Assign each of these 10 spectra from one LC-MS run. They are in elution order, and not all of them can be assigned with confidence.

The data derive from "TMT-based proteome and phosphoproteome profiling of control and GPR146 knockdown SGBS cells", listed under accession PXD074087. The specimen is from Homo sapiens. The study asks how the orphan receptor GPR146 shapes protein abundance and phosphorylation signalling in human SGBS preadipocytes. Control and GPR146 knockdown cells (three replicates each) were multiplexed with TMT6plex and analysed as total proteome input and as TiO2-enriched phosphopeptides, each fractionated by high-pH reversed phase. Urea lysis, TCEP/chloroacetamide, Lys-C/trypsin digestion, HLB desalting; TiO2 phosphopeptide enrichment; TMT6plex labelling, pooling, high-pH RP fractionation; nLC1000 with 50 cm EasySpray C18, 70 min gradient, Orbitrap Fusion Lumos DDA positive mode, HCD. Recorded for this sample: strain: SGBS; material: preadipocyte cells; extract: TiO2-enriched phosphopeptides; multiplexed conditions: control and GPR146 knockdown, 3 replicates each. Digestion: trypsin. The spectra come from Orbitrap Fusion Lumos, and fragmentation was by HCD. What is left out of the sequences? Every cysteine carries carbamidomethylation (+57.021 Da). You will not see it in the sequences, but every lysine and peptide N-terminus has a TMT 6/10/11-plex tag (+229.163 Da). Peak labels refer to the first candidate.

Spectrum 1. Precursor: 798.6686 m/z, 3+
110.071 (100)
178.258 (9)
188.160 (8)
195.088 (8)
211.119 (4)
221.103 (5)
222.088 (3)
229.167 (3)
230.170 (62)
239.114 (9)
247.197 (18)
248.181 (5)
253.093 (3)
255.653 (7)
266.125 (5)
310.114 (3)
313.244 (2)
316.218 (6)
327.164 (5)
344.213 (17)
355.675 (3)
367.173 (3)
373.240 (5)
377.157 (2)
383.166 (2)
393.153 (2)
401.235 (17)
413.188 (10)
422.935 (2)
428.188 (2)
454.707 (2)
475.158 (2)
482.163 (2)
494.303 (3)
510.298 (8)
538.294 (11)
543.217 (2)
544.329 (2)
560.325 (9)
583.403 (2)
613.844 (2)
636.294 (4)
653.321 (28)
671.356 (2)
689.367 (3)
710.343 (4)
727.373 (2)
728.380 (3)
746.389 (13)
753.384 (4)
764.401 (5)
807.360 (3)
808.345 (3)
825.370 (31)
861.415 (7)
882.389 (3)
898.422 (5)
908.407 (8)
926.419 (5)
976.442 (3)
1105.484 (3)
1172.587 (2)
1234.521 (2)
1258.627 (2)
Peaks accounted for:
| m/z | ion |
|---|---|
| 110.071 | imm. H |
| 230.170 | intact tag |
| 825.370 | b6 |
| 653.321 | b4 |
| 344.213 | b1 |
| 401.235 | b2 |
| 746.389 | y5-H3PO4 |
| 538.294 | b3 |
| 413.188 | b6++ |
| 560.325 | y3-H3PO4 |
| 239.114 | int(TH) |
| 908.407 | b7-H2O |
| 195.088 | int(GH) |
| 510.298 | a3 |
| 861.415 | y6-H3PO4 |
| 316.218 | a1 |
| 266.125 | int(HQ) |
| 926.419 | b7 |
| 327.164 | b4++ |
| 221.103 | int(TH-H2O) |
| 898.422 | a7 |
| 373.240 | a2 |
| 710.343 | b5 |
| 211.119 | int(TH-CO) |
| 636.294 | b4-NH3 |
| 1105.484 | y8-H3PO4 |
| 355.675 | b5++ |
| 367.173 | int(THQ) |
| 808.345 | b6-NH3 |
| 310.114 | int(GHD) |
| 976.442 | y7-H3PO4 |
| 807.360 | b6-H2O |
| 253.093 | int(HD) |
| 689.367 | y4-H3PO4 |
| 454.707 | b7-H2O++ |
| 544.329 | int(GEK) |
Interpretation: NGHDGDTHQEDDGEKS[+79.9663]D [near certain, 99%]
Modifications: phosphorylation on S16
Explained intensity: 80%
Cleavages seen: 7 of 16
Measured neutral mass: 2392.984 Da

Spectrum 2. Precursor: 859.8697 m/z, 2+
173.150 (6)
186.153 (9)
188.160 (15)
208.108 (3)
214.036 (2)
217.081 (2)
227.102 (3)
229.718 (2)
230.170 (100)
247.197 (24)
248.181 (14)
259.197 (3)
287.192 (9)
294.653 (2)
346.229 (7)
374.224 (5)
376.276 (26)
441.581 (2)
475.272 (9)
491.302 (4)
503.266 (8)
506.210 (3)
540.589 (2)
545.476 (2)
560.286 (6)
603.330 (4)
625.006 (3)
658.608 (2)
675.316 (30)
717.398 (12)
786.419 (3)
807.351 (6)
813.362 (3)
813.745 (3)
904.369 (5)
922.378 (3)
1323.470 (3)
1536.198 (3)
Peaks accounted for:
| m/z | ion |
|---|---|
| 230.170 | intact tag |
| 675.316 | b5 |
| 376.276 | y1 |
| 717.398 | y4 |
| 475.272 | a3 |
| 287.192 | b1 |
| 503.266 | b3 |
| 346.229 | a2 |
| 560.286 | b4 |
| 374.224 | b2 |
| 904.369 | b7-H3PO4 |
| 491.302 | y2 |
| 786.419 | y5-H3PO4 |
| 259.197 | a1 |
Interpretation: GSEGDCS[+79.9663]PEDK [near certain, 99%]
Modifications: phosphorylation on S7
Explained intensity: 65%
Cleavages seen: 8 of 10
Measured neutral mass: 1717.725 Da

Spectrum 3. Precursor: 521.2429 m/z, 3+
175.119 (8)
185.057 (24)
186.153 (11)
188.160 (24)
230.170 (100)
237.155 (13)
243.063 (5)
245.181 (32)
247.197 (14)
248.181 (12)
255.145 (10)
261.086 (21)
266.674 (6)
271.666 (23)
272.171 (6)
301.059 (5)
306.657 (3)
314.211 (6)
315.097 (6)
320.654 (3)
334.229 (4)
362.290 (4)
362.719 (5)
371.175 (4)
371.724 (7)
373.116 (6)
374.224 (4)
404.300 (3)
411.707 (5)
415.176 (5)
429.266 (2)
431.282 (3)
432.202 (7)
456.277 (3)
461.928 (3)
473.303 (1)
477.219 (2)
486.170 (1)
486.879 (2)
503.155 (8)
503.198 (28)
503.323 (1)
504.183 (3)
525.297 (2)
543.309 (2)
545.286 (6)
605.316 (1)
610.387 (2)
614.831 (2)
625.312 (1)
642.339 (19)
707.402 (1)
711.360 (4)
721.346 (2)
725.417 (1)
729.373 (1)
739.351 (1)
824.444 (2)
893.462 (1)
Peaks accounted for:
| m/z | ion |
|---|---|
| 230.170 | intact tag |
| 271.666 | b3-H3PO4++ |
| 642.339 | y5 |
| 237.155 | b2++ |
| 255.145 | y2-NH3 |
| 175.119 | y1 |
| 432.202 | y3 |
| 272.171 | y2 |
| 545.286 | y4 |
| 411.707 | b5-H3PO4++ |
| 415.176 | y3-NH3 |
| 711.360 | y6-H3PO4 |
| 371.175 | int(PIC) |
| 320.654 | b3++ |
| 456.277 | b2-NH3 |
| 824.444 | y7-H3PO4 |
| 473.303 | b2 |
| 625.312 | y5-NH3 |
Interpretation: SRS[+79.9663]LS[+79.9663]PICPR [near certain, 99%]
Modifications: phosphorylation on S3 and phosphorylation on S5
Explained intensity: 45%
Cleavages seen: 7 of 9
Measured neutral mass: 1560.707 Da

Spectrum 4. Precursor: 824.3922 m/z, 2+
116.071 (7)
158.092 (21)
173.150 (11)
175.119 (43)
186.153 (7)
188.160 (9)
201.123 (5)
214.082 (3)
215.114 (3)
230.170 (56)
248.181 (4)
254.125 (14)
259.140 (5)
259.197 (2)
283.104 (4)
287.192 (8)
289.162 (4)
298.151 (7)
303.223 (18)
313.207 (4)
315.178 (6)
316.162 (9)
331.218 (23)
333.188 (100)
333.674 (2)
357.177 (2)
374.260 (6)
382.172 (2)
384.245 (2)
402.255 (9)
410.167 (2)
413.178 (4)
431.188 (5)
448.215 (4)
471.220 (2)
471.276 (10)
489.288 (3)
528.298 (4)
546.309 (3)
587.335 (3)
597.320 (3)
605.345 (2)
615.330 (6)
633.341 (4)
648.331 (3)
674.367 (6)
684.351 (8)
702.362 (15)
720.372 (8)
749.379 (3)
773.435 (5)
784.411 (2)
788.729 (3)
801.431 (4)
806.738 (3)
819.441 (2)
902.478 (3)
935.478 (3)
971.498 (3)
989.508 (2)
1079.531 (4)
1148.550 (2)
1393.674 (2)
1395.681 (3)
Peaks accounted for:
| m/z | ion |
|---|---|
| 333.188 | y3 |
| 230.170 | intact tag |
| 175.119 | y1 |
| 331.218 | b1 |
| 158.092 | y1-NH3 |
| 303.223 | a1 |
| 702.362 | b6-H2O |
| 471.276 | b3-H2O |
| 402.255 | b2 |
| 316.162 | y3-NH3 |
| 720.372 | b6 |
| 374.260 | a2 |
| 315.178 | y3-H2O |
| 615.330 | b5-H2O |
| 259.140 | y2-NH3 |
| 201.123 | int(SL) |
| 431.188 | y4-NH3 |
| 448.215 | y4 |
| 801.431 | b7-H2O |
| 528.298 | b4-H2O |
| 633.341 | b5 |
| 489.288 | b3 |
| 648.331 | y6 |
| 902.478 | b8-H3PO4 |
| 546.309 | b4 |
| 819.441 | b7 |
| 989.508 | b9-H3PO4 |
| 605.345 | a5 |
| 1148.550 | y12-H3PO4 |
| 384.245 | b2-H2O |
Interpretation: TASGSSVT[+79.9663]SLDGTR [toss-up, 40%]; TASGS[+79.9663]SVTSLDGTR [long shot, 30%]; TASGSS[+79.9663]VTSLDGTR [long shot, 15%]; TAS[+79.9663]GSSVTSLDGTR [long shot, 10%]
The site of the modification is ambiguous.
Measured neutral mass: 1646.770 Da

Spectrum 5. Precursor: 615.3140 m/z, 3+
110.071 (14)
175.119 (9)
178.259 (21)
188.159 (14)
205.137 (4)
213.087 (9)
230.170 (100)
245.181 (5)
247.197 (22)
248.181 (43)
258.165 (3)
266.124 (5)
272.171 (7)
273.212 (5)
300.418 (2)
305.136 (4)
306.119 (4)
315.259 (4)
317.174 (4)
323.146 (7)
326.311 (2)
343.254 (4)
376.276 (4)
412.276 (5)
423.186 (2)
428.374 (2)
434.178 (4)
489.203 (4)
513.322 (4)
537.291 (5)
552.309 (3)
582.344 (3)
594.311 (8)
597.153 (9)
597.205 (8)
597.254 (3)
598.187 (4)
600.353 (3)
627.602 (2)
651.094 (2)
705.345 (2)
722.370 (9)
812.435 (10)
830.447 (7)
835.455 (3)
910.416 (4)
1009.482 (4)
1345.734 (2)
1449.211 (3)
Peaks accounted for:
| m/z | ion |
|---|---|
| 230.170 | intact tag |
| 110.071 | imm. H |
| 812.435 | b6-H3PO4 |
| 175.119 | y1 |
| 722.370 | y6 |
| 594.311 | y5 |
| 323.146 | int(QGH) |
| 272.171 | y2 |
| 412.276 | b2-H3PO4 |
| 537.291 | y4 |
| 315.259 | a1 |
| 343.254 | b1 |
| 910.416 | b6 |
| 513.322 | b3-H3PO4 |
| 1009.482 | b7 |
| 835.455 | y7 |
| 600.353 | b4-H3PO4 |
| 705.345 | y6-NH3 |
Interpretation: LS[+79.9663]TSPDVIQGHQPR [toss-up, 60%]; LSTS[+79.9663]PDVIQGHQPR [long shot, 30%]; LST[+79.9663]SPDVIQGHQPR [long shot, 10%]
The site of the modification is ambiguous.
Measured neutral mass: 1842.920 Da

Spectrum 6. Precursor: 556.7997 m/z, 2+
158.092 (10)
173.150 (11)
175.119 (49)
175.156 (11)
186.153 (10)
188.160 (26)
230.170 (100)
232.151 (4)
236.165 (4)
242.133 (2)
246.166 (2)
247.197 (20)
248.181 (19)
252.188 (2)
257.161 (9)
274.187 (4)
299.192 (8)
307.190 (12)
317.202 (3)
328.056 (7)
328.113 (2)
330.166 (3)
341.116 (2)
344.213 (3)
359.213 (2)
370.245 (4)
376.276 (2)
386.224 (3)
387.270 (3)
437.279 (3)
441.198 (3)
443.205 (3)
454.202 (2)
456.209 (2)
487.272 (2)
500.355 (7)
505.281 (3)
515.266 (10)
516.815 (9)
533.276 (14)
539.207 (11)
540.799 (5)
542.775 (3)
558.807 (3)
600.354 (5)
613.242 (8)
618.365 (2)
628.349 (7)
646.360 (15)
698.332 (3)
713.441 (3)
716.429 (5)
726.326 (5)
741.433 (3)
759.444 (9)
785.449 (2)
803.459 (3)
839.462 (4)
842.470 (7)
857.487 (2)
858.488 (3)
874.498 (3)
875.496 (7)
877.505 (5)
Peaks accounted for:
| m/z | ion |
|---|---|
| 230.170 | intact tag |
| 175.119 | y1 |
| 515.266 | b3-H3PO4 |
| 158.092 | y1-NH3 |
| 257.161 | y2-NH3 |
| 613.242 | b3 |
| 500.355 | y4 |
| 628.349 | b4-H3PO4 |
| 726.326 | b4 |
| 716.429 | y6 |
| 274.187 | y2 |
| 370.245 | y3-NH3 |
| 741.433 | b5-H3PO4 |
| 387.270 | y3 |
| 698.332 | a4 |
| 330.166 | int(SEL) |
| 386.224 | b2-H3PO4 |
| 456.209 | a2 |
Interpretation: S[+79.9663]SELLVR [very likely, 85%]; SS[+79.9663]ELLVR [long shot, 10%]
The site of the modification is ambiguous.
Modifications: phosphorylation on S1
Explained intensity: 45%
Cleavages seen: 5 of 6
Measured neutral mass: 1111.585 Da

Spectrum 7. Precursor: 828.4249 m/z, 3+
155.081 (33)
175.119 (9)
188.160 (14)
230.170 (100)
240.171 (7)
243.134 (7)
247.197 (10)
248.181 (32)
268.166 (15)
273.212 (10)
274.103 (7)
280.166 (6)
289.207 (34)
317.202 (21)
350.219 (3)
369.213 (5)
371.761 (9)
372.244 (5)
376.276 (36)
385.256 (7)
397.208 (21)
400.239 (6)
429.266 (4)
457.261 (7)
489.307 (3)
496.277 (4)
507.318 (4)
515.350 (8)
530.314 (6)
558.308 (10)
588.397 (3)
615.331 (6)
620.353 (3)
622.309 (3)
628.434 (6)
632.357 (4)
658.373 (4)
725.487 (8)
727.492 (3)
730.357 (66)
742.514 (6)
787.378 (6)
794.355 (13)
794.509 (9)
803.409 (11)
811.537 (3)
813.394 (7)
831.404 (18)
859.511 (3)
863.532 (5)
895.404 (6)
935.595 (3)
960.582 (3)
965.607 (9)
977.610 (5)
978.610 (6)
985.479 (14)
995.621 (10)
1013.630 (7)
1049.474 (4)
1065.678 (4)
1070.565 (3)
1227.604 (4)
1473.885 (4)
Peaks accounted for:
| m/z | ion |
|---|---|
| 230.170 | intact tag |
| 730.357 | b6-CH4SO |
| 376.276 | y1 |
| 289.207 | a1 |
| 317.202 | b1 |
| 397.208 | int(PGLE) |
| 831.404 | b7-CH4SO |
| 268.166 | int(PGL) |
| 985.479 | b9-CH4SO |
| 794.355 | b6 |
| 558.308 | b4-CH4SO |
| 995.621 | y7-H3PO4 |
| 371.761 | y4++ |
| 725.487 | y4-NH3 |
| 515.350 | y2-NH3 |
| 457.261 | b3-CH4SO |
| 274.103 | int(TGD) |
| 615.331 | b5-CH4SO |
| 742.514 | y4 |
| 628.434 | y3-NH3 |
| 895.404 | b7 |
| 400.239 | b2-CH4SO |
| 369.213 | int(TPGL) |
| 1049.474 | b9 |
| 496.277 | int(PGLEV) |
| 1227.604 | b11-CH4SO |
| 811.537 | y5-H3PO4 |
| 622.309 | b4 |
Interpretation: SM[+15.9949]GTGDTPGLEVPSS[+79.9663]PLRK [likely, 80%]; SM[+15.9949]GTGDTPGLEVPS[+79.9663]SPLRK [long shot, 10%]; SM[+15.9949]GTGDT[+79.9663]PGLEVPSSPLRK [long shot, 10%]
The site of the modification is ambiguous.
Measured neutral mass: 2482.253 Da

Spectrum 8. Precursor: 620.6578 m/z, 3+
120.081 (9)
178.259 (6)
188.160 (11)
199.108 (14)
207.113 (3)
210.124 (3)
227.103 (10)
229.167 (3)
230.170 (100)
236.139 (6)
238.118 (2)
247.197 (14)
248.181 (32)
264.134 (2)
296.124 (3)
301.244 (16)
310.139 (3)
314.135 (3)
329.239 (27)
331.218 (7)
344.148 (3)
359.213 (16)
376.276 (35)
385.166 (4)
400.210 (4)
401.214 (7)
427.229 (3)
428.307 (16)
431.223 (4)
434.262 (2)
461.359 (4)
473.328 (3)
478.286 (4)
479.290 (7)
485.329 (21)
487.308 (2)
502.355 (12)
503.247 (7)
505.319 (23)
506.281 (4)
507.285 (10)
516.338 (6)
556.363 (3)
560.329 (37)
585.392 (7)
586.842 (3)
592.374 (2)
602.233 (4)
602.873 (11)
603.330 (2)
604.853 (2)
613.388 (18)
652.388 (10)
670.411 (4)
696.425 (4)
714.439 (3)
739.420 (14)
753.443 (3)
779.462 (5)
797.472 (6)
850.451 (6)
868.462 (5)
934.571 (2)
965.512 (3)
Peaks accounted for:
| m/z | ion |
|---|---|
| 230.170 | intact tag |
| 376.276 | y1 |
| 329.239 | b1 |
| 505.319 | y2 |
| 485.329 | b3 |
| 613.388 | b4 |
| 428.307 | b2 |
| 301.244 | a1 |
| 739.420 | y4 |
| 652.388 | y3 |
| 120.081 | imm. F |
| 585.392 | a4 |
| 797.472 | b6-H3PO4 |
| 850.451 | y5-H2O |
| 868.462 | y5 |
| 696.425 | b5-H2O |
| 714.439 | b5 |
| 965.512 | y6 |
| 296.124 | int(PES-H2O) |
| 314.135 | int(PES) |
| 487.308 | y2-H2O |
Interpretation: VVGQTT[+79.9663]PESFEK [very likely, 95%]
Modifications: phosphorylation on T6
Explained intensity: 53%
Cleavages seen: 11 of 11
Measured neutral mass: 1858.952 Da

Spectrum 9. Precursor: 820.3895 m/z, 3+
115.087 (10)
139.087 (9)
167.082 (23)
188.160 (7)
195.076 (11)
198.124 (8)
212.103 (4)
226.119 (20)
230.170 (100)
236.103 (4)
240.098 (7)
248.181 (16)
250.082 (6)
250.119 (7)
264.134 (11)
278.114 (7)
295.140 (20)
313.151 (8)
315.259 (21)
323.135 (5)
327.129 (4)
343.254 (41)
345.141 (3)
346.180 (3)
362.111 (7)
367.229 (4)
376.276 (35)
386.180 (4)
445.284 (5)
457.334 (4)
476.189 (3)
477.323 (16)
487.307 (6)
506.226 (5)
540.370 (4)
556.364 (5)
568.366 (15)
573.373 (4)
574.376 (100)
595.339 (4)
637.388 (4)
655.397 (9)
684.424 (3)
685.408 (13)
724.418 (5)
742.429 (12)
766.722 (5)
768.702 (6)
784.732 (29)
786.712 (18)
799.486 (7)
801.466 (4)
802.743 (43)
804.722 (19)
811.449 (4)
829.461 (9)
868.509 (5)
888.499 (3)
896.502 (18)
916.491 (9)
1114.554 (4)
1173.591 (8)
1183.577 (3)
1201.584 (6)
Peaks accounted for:
| m/z | ion |
|---|---|
| 574.376 | y3 |
| 230.170 | intact tag |
| 343.254 | b1 |
| 376.276 | y1 |
| 315.259 | a1 |
| 295.140 | int(PQS-H2O) |
| 477.323 | y2 |
| 568.366 | b3 |
| 685.408 | y4-NH3 |
| 742.429 | b5 |
| 655.397 | b4 |
| 829.461 | b6 |
| 916.491 | b7 |
| 313.151 | int(PQS) |
| 799.486 | y5 |
| 362.111 | int(S[+79.9663]PP) |
| 1201.584 | b10-H3PO4 |
| 556.364 | y3-H2O |
| 724.418 | b5-H2O |
| 868.509 | y6-H3PO4 |
| 811.449 | b6-H2O |
| 1114.554 | b9-H2O |
| 801.466 | a6 |
| 540.370 | a3 |
| 637.388 | b4-H2O |
| 888.499 | a7 |
| 684.424 | y4-H2O |
Interpretation: LPQSSSSESS[+79.9663]PPS[+79.9663]PQPTK [likely, 65%]; LPQSSSSES[+79.9663]SPPS[+79.9663]PQPTK [long shot, 30%]
The site of the modification is ambiguous.
Measured neutral mass: 2458.147 Da

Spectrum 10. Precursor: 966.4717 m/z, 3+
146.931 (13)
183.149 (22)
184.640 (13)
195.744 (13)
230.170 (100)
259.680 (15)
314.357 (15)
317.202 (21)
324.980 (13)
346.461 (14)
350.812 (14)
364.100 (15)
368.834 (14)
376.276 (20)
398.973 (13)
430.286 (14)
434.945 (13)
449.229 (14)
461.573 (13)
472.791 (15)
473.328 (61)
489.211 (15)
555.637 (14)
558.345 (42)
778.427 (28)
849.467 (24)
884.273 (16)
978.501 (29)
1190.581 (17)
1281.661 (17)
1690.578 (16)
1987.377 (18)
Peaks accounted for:
| m/z | ion |
|---|---|
| 230.170 | intact tag |
| 473.328 | y2 |
| 558.345 | b3 |
| 978.501 | b7 |
| 778.427 | b5 |
| 849.467 | b6 |
| 317.202 | b1 |
| 376.276 | y1 |
| 1190.581 | b9-H3PO4 |
| 430.286 | b2 |
Interpretation: SLQYGAEET[+79.9663]PLAGSYGAADSFPK [toss-up, 60%]; SLQYGAEETPLAGSYGAADS[+79.9663]FPK [long shot, 15%]; SLQYGAEETPLAGSY[+79.9663]GAADSFPK [long shot, 5%]; SLQYGAEETPLAGS[+79.9663]YGAADSFPK [long shot, 5%]
The site of the modification is ambiguous.
Measured neutral mass: 2896.393 Da